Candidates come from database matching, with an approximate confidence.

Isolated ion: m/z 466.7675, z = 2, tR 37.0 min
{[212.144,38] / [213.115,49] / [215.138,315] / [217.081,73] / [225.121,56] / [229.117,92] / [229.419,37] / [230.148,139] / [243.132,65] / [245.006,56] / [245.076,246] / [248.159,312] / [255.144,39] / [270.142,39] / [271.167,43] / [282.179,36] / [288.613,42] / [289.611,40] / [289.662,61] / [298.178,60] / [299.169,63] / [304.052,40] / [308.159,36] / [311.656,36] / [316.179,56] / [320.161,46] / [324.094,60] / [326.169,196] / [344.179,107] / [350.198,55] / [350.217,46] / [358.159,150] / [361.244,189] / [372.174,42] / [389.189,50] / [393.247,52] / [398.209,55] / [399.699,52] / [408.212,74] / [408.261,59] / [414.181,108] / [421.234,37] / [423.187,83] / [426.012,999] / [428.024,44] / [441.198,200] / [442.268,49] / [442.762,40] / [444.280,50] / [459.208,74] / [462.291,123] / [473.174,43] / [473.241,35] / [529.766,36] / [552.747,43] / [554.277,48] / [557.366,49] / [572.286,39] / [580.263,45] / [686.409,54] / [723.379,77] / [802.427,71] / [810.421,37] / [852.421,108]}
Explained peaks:
m/z 248.159: y2+ +TK
m/z 361.244: y3+ +L
m/z 358.159: b3+ +EEV
m/z 459.208: b4+ +T
m/z 572.286: b5+ +L
m/z 230.148: y2-H2O+
m/z 557.366: y5-H2O+
m/z 393.247: y7-H2O++
m/z 441.198: b4-H2O+
m/z 554.277: b5-H2O+
ID: EEVTLLTK (highly likely, 85%)
Modified residues: none | Precursor error: -2.3 ppm | Neutral mass: 931.520 Da

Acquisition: The sample comes from Arabidopsis thaliana. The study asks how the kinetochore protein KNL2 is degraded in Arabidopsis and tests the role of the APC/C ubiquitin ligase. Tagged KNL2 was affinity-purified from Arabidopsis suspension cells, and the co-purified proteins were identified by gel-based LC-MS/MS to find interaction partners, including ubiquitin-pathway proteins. Experimental condition: extract: IgG bead affinity purification, in-gel tryptic digest. Protease used: trypsin. Spectra were acquired on maXis.